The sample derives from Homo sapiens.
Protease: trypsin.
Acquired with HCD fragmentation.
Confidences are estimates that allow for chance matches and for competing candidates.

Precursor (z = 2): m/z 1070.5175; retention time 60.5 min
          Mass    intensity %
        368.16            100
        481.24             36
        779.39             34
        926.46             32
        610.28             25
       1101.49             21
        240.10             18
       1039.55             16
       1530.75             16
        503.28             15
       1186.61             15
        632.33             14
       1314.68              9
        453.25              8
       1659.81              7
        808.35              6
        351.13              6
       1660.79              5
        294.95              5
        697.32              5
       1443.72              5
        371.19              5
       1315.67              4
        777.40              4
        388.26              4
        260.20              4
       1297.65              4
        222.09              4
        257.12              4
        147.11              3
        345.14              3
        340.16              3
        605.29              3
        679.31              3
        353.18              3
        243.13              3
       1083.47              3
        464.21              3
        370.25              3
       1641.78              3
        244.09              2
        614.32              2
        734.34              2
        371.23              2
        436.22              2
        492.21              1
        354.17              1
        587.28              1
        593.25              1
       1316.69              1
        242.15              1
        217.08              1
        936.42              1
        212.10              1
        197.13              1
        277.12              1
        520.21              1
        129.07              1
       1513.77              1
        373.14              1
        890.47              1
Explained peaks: 147.11 [y1 +K]; 260.20 [y2 +L]; 388.26 [y3 +Q]; 503.28 [y4 +D]; 632.33 [y5 +E]; 779.39 [y6 +F]; 926.46 [y7 +F]; 1039.55 [y8 +L]; 1186.61 [y9 +F]; 1314.68 [y10 +Q]; 1443.72 [y11 +E]; 1530.75 [y12 +S]; 240.10 [b2 +(pyro)-QQ]; 368.16 [b3 +Q]; 481.24 [b4 +L]; 610.28 [b5 +E]; 697.32 [b6 +S]; 1101.49 [b9 +EQF]; 370.25 [y3-18]; 371.23 [y3-17]; 614.32 [y5-18]; 1297.65 [y10-17]; 1641.78 [y13-18]; 222.09 [b2-18]; 351.13 [b3-17]; 464.21 [b4-17]; 679.31 [b6-18]; 808.35 [b7-18]; 1083.47 [b9-18]; 212.10 [a2]; 340.16 [a3]; 453.25 [a4]; 217.08 [ES internal]; 242.15 [QL internal]; 243.13 [LE internal]; 244.09 [DQ internal]; 257.12 [QQ internal]; 277.12 [FE internal]; 345.14 [SEQ internal]; 353.18 [QLE-18 internal]; 371.19 [QLE internal]; 373.14 [EDQ internal]; 492.21 [SEQF internal]; 520.21 [FEDQ internal]
Assignment: (pyro)-QQQLESEQFLFFEDQLK [99%]
Modified residues: cyclisation to pyroglutamate on the N-terminus
Elemental formula: C98H142N22O32
Calculated mass: 2139.0161 Da
Matched intensity: 91%
Cleavages seen: 15 of 16
Source protein: AMSH-like protease (STAMBPL1, Q96FJ0)
Protein's organism: Homo sapiens
Residues the ladder does not order: Q1-Q2